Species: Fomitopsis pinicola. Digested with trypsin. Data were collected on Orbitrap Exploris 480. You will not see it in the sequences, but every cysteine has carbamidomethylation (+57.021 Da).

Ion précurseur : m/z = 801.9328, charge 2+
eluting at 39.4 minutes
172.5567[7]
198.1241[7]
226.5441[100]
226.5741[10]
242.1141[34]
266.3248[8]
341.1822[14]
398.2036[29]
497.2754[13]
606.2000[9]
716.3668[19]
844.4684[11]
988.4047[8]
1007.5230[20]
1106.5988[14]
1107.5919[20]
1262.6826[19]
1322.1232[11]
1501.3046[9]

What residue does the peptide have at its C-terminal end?
Arginine (R)

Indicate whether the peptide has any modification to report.
Yes, list acetylation on the N-terminus.

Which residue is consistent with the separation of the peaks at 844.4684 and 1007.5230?
Subtraction gives 163.0546, which matches the residue mass of tyrosine (Y) (163.0633).

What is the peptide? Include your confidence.
1) (ac)-AQVGVVYKPQQTSR (99%)

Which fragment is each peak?
716.3668 y6 | 844.4684 y7 +K | 1007.5230 y8 +Y | 1106.5988 y9 +V | 1262.6826 y11 +GV | 242.1141 b2 +(ac)-AQ | 341.1822 b3 +V | 398.2036 b4 +G | 497.2754 b5 +V

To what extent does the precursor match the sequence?
Calculation gives m/z 801.9336, hence an error of -0.9 ppm.

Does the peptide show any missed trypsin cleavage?
It has none.

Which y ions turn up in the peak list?
y6, y7, y8, y9 and y11.